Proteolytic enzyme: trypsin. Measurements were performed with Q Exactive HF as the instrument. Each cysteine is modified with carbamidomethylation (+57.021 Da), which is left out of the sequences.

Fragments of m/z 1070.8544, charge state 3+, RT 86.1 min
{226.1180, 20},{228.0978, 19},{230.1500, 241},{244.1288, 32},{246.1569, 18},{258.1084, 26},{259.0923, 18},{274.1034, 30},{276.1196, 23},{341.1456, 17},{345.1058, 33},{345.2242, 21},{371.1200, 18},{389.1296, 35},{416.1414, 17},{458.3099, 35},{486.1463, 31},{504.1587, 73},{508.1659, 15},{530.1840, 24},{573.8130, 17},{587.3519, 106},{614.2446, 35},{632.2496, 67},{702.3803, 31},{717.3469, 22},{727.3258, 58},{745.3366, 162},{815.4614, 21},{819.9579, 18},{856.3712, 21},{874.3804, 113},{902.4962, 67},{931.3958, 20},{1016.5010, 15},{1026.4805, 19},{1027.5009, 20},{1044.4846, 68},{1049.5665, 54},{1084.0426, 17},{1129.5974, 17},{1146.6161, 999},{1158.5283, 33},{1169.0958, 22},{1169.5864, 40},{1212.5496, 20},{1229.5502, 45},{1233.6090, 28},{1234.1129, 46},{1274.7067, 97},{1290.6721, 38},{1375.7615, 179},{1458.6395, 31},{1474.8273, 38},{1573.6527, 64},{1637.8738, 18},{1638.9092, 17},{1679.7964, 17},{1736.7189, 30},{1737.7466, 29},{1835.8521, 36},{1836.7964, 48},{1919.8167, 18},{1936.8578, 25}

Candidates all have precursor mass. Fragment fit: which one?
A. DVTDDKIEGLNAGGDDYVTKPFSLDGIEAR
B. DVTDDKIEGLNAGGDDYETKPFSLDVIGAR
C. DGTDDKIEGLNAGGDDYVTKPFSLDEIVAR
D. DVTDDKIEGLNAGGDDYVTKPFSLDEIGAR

DGTDDKIEGLNAGGDDYVTKPFSLDEIVAR, choice C.

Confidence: secure
Fragment matches: {"y10": 1146.6161, "TK internal": 230.1500, "y12": 1375.7615, "b7": 745.3366, "b8": 874.3804, "y5": 587.3519, "y11": 1274.7067, "b5": 504.1587, "b10": 1044.4846, "b6": 632.2496, "y8": 902.4962, "b16": 1573.6527, "b7-H2O": 727.3258, "y9": 1049.5665, "y23^2 iso1": 1234.1129, "b12": 1229.5502, "y13": 1474.8273, "b6-H2O": 614.2446, "y4": 458.3099, "b4": 389.1296, "b11": 1158.5283, "GGDD internal": 345.1058, "DK internal": 244.1288, "b5-H2O": 486.1463, "y6": 702.3803, "b15": 1458.6395, "b3": 274.1034, "b17": 1736.7189, "y23^2": 1233.6090, "b19": 1936.8578, "a7": 717.3469, "y22^2": 1169.0958, "y3": 345.2242, "b8-H2O": 856.3712, "y7": 815.4614, "b9": 931.3958, "b12-NH3": 1212.5496, "b10-H2O": 1026.4805, "y2": 246.1569, "b4-H2O": 371.1200, "y14": 1637.8738, "b19-NH3": 1919.8167, "y20^2": 1084.0426, "y10^2": 573.8130, "y10-NH3": 1129.5974}